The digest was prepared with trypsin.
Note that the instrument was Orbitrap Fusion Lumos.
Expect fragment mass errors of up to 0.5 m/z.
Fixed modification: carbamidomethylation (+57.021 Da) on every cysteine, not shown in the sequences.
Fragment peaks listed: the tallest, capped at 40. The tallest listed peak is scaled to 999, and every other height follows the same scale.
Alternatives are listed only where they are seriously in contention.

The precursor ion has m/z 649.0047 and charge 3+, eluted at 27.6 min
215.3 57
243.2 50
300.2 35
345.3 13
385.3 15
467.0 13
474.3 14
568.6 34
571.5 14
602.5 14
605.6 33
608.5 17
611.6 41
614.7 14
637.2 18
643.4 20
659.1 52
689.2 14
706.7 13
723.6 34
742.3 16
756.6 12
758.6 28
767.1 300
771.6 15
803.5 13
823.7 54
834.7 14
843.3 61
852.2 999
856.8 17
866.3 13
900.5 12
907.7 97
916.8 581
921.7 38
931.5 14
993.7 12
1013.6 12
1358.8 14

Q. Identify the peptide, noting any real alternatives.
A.
1. IEGISELRDESNKEGIR | 0.99

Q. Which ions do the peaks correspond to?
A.
852.2: y_15^2
916.8: y_16^2
767.1: y_13^2
907.7: y_16-H2O^2
215.3: a_2
823.7: y_14^2
659.1: y_11^2
243.2: b_2
611.6: y_16^3
300.2: b_3
568.6: y_15^3
723.6: y_12^2
643.4: precursor-H2O^3
1013.6: b_9

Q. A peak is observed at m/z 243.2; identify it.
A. The peak at m/z 243.2 is assigned to b_2, which represents the first 2 residues (IE), charge 1+.

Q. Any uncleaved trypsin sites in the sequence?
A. The number of missed sites is 2: after R8 and K13.

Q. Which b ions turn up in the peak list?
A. b2, b3 and b9.

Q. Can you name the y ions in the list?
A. y11, y12, y13, y14, y15 and y16.